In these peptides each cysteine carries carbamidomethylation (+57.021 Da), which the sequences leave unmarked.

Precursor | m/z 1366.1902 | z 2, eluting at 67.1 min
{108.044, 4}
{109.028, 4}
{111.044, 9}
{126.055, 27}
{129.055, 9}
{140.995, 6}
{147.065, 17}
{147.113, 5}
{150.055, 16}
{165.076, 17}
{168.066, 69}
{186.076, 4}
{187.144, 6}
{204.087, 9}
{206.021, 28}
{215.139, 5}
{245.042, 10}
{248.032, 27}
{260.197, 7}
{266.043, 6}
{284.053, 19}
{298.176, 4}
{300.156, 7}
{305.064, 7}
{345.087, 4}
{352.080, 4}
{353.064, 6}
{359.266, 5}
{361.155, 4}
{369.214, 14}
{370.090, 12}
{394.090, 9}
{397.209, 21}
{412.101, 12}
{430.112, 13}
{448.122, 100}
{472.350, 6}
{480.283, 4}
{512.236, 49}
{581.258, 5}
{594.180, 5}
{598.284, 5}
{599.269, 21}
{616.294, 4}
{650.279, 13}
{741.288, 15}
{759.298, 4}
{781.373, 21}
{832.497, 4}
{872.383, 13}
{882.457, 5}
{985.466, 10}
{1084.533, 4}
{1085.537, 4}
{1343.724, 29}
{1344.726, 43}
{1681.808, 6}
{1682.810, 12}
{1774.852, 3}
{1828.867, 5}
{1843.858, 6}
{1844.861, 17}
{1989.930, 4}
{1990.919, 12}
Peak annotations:
y2	260.197
a2	187.144
y8	882.457
y1	147.113
b2	215.139
b3-H2O	298.176
y4	480.283
y16	1774.852
Candidate: TLTLQDATIEGDIMYAISSDIYGLK
Probability correct: 90%
Formula: C121H195N27O42S
Theoretical neutral mass: 2730.3674 Da
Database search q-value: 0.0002
Observed mass: 2730.366 Da
Order not fixed by the main ion series: T1-L2, T3-I9, E10-I17, S18-I21, Y22-G23

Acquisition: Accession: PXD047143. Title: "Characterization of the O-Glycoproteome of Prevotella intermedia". The sample derives from Prevotella intermedia ATCC 25611 = DSM 20706. The sample: strain: ATCC 25611. Protease: trypsin. Acquisition instrument: Orbitrap Fusion Lumos.